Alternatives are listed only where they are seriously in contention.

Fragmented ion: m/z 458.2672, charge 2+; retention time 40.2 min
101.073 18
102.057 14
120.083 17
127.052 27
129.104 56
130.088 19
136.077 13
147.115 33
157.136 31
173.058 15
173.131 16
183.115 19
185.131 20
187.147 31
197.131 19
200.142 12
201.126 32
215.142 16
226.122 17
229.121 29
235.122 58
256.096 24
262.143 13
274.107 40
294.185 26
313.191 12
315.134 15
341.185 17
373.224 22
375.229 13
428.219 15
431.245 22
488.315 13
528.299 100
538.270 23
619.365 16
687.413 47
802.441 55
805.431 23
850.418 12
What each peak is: 101.07 is Imm-Q; 129.10 is y1-H2O; 130.09 is y1-NH3; 147.12 is y1; 201.13 is a2; 229.12 is b2; 262.14 is y2; 313.19 is internal AQL; 315.13 is internal DAQ; 375.23 is y3; 428.22 is b4; 488.32 is y4; 687.41 is y6; 802.44 is y7
Proposed peptide: IDAQLLDK
Match confidence: 0.99
Other contenders: -
PTMs: none; Matched intensity: 36%; Bond coverage: 6 of 7; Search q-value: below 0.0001; Source protein: o-succinylbenzoate synthase (menC, A0A9Q3XVE0); Location: 168-175; Species: Leuconostoc gasicomitatum

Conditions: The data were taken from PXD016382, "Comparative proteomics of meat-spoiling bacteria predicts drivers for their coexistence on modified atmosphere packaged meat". Sample conditions: material: bacterial cells; medium: meat simulation medium; time: exponential growth phase. Proteolysis: trypsin. Spectra were recorded on Q Exactive HF-X using HCD fragmentation.